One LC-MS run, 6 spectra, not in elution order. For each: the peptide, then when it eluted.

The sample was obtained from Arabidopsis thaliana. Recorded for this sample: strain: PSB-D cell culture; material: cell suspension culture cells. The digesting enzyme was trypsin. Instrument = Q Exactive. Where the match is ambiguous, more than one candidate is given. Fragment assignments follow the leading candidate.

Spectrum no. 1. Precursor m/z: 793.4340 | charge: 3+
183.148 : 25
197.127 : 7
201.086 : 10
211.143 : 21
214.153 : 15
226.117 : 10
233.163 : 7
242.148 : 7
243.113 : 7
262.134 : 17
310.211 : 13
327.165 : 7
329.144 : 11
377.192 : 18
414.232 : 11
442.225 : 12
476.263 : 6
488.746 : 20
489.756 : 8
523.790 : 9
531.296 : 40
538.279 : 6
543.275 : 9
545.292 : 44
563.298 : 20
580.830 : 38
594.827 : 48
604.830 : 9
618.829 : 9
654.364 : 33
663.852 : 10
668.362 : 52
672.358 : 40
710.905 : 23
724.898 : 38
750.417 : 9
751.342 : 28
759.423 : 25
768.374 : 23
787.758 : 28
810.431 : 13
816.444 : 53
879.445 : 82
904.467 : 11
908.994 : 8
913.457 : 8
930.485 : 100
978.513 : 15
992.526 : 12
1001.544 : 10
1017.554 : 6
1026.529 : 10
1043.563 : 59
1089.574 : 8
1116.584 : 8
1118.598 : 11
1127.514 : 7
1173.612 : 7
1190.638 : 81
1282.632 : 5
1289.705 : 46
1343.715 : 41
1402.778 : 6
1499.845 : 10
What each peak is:
y2+: 262.134
y4+: 476.263
y5+: 563.298
y7+: 759.423
y8+: 816.444
y9+: 930.485
y10+: 1043.563
y11+: 1190.638
y12+: 1289.705
y13+: 1402.778
y14+: 1499.845
y14++: 750.417
y19++: 1001.544
b3+: 377.192
b7+: 751.342
b8+: 879.445
b9++: 488.746
b10+: 1089.574
b10++: 545.292
b11++: 594.827
b12++: 668.362
b13++: 724.898
b15++: 810.431
b21++: 1116.584
y9-NH3+: 913.457
y10-NH3+: 1026.529
y11-NH3+: 1173.612
y19-H2O++: 992.526
precursor-NH3+++: 787.758
internal PI-CO: 183.148
internal PV: 197.127
internal PI: 211.143
internal PIV: 310.211
Suggested sequence: YGRPGGYKPIVFINGPVSTLDK [very high]
tR = 41.2 min

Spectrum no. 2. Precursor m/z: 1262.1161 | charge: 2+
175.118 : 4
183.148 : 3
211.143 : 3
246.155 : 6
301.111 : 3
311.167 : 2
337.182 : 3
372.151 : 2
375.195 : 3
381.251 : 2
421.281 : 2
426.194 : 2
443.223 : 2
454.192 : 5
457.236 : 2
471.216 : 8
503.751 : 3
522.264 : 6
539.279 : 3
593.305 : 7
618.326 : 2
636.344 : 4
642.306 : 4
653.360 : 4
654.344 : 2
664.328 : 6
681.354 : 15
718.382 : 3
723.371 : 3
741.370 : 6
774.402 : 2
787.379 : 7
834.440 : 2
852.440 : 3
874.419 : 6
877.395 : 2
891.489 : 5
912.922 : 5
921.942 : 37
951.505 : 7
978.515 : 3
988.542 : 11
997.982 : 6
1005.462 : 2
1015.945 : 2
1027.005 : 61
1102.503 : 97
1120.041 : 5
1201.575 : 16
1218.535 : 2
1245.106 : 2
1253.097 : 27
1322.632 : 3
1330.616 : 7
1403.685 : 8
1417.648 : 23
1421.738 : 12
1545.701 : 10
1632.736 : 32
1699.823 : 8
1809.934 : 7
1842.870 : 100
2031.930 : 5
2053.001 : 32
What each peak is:
y1+: 175.118
y2+: 246.155
y3+: 375.195
y4+: 522.264
y5+: 593.305
y7+: 787.379
y8+: 874.419
y9+: 1005.462
y10+: 1102.503
y11+: 1201.575
y12+: 1330.616
y13+: 1417.648
y14+: 1545.701
y15+: 1632.736
y17+: 1842.870
y17++: 921.942
y19+: 2053.001
y19++: 1027.005
y21++: 1120.041
b5+: 471.216
b7+: 681.354
b9+: 891.489
b10+: 978.515
b14+: 1421.738
y17-H2O++: 912.922
b5-NH3+: 454.192
b7-NH3+: 664.328
a5+: 443.223
a7+: 653.360
precursor-H2O++: 1253.097
internal PL-CO: 183.148
internal PL: 211.143
internal NGE: 301.111
internal ANGE: 372.151
internal PLPL: 421.281
internal PLSQSE: 642.306
Suggested sequence: VANGEPLPLSQSEVPMSGHAFEAR [very high]
tR = 39.9 min

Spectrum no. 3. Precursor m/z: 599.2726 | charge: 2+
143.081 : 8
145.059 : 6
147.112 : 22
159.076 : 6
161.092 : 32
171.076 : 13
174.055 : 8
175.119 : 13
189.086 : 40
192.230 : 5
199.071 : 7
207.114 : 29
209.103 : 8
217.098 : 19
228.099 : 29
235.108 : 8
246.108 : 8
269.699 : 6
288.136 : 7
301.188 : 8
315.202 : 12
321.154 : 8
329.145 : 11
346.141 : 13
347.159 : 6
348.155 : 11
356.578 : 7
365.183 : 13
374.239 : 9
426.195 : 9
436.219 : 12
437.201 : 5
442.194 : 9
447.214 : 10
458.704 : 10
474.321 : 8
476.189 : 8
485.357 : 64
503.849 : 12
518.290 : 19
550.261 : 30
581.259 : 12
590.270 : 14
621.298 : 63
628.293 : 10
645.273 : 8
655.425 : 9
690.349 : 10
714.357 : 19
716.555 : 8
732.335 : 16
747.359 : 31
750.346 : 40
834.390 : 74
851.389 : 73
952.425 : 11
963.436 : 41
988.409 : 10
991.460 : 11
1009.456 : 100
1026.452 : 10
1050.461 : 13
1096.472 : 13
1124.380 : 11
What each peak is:
y1+: 147.112
y4+: 374.239
y6+: 518.290
y8+: 690.349
y9+: 747.359
y10+: 834.390
y11+: 963.436
y12+: 1050.461
b2+: 235.108
y9-H2O++: 365.183
b2-H2O+: 217.098
b3-H2O+: 346.141
a2+: 207.114
precursor-H2O++: 590.270
Suggested sequence: FSESGGDGSGGIK [very high]
tR = 17.0 min

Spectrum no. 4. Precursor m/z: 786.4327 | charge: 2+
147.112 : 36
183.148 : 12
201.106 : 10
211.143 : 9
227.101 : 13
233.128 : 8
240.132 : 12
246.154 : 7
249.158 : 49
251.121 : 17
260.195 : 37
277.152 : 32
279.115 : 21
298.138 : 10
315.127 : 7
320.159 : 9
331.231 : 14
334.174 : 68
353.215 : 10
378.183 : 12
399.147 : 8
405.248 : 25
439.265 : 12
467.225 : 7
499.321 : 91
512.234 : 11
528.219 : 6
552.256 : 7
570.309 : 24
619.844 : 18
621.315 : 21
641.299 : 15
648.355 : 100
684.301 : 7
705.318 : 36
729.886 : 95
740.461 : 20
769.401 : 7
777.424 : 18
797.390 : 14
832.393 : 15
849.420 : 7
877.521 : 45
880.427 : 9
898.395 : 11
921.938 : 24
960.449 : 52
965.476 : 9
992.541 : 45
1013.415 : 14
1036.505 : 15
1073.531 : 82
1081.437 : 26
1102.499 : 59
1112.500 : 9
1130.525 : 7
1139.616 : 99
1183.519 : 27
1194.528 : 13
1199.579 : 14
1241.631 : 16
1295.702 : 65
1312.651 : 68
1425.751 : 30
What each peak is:
y1+: 147.112
y2+: 260.195
y3+: 331.231
y5+: 499.321
y7+: 740.461
y8+: 877.521
y8++: 439.265
y9+: 992.541
y10+: 1139.616
y10++: 570.309
y11++: 619.844
y12+: 1295.702
y12++: 648.355
y13++: 729.886
b2+: 277.152
b3+: 334.174
b7+: 832.393
b8+: 960.449
b9+: 1073.531
b11+: 1241.631
b11++: 621.315
b12+: 1312.651
b13+: 1425.751
a2+: 249.158
precursor-H2O++: 777.424
internal LP-CO: 183.148
internal LP: 211.143
internal PAA: 240.132
internal YGV: 320.159
internal LPAA: 353.215
internal YGVF: 467.225
internal FDHQ: 528.219
Suggested sequence: IYGVFDHQLPAALK [very high]
tR = 40.7 min

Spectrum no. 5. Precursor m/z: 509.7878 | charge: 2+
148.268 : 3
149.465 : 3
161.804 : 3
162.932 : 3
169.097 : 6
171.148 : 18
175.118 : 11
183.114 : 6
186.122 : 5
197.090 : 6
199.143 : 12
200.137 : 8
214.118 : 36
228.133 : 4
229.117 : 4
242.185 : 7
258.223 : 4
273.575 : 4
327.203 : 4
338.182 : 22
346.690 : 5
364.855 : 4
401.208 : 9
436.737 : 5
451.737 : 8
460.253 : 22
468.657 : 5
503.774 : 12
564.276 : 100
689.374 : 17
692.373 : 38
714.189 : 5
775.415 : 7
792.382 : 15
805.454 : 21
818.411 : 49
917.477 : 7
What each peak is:
y1+: 175.118
y2+: 338.182
y4+: 564.276
y5+: 692.373
y5++: 346.690
y6+: 805.454
y7++: 460.253
b2+: 214.118
b3+: 327.203
y7-NH3++: 451.737
b2-NH3+: 197.090
a2+: 186.122
internal NL-CO: 200.137
internal NL: 228.133
internal LK: 242.185
Suggested sequence: VNLKPEYR [very high]
tR = 21.3 min

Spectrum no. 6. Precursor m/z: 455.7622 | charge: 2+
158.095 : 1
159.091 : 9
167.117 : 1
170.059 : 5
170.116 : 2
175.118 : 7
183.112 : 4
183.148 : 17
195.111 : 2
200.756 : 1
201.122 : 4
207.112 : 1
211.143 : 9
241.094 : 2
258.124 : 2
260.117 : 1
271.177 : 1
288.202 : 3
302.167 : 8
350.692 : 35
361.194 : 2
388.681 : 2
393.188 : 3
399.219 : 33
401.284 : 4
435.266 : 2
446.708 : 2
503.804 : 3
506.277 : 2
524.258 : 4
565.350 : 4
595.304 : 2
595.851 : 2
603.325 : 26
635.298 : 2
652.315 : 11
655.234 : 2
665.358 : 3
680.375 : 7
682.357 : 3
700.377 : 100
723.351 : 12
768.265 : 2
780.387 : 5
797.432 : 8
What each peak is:
y1+: 175.118
y3+: 393.188
y4+: 506.277
y5+: 603.325
y5++: 302.167
y6+: 700.377
y6++: 350.692
y7+: 797.432
y7++: 399.219
b2+: 211.143
a2+: 183.148
internal PP-CO: 167.117
internal PP: 195.111
Suggested sequence: LPPPLMSR [very high]
tR = 32.8 min